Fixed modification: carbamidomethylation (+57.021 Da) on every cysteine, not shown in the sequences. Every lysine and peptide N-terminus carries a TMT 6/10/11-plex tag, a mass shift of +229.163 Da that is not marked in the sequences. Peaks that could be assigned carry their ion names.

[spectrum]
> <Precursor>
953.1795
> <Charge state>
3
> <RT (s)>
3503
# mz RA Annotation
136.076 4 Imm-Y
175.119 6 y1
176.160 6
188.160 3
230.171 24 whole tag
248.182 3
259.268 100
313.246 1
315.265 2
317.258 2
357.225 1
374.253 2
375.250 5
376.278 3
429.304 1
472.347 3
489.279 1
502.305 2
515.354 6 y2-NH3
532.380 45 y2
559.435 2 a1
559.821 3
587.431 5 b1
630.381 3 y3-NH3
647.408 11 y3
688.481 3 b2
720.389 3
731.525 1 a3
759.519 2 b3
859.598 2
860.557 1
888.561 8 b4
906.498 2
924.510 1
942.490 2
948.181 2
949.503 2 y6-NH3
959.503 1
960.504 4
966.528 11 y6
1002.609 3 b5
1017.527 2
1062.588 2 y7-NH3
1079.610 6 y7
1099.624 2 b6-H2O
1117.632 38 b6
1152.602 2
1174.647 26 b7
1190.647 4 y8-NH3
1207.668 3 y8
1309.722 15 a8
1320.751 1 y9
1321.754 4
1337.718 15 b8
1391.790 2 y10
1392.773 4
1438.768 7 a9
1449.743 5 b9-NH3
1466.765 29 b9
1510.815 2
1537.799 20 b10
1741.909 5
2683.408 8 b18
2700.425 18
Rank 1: KTAENDGYEAIQLGFDDKR
Assignment confidence: almost certain
PTMs: only the fixed ones
Chemical formula: C117[13C]12H204N29[15N]3O40
Theoretical neutral mass: 2856.5226 Da
Intensity explained: 62%
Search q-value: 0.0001
Residues the ladder does not order: G14-D16

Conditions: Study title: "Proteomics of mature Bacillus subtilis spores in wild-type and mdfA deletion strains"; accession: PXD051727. Biological source: Bacillus subtilis PY79. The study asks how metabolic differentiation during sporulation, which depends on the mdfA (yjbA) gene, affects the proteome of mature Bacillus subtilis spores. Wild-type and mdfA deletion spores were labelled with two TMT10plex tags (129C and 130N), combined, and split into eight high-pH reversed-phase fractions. Conditions of this sample: strain: PY79; material: mature spores; extract: high pH reversed-phase peptide fraction; fraction: 4. The peptides come from proteins digested with trypsin. Mass spectrometer used: Orbitrap Fusion.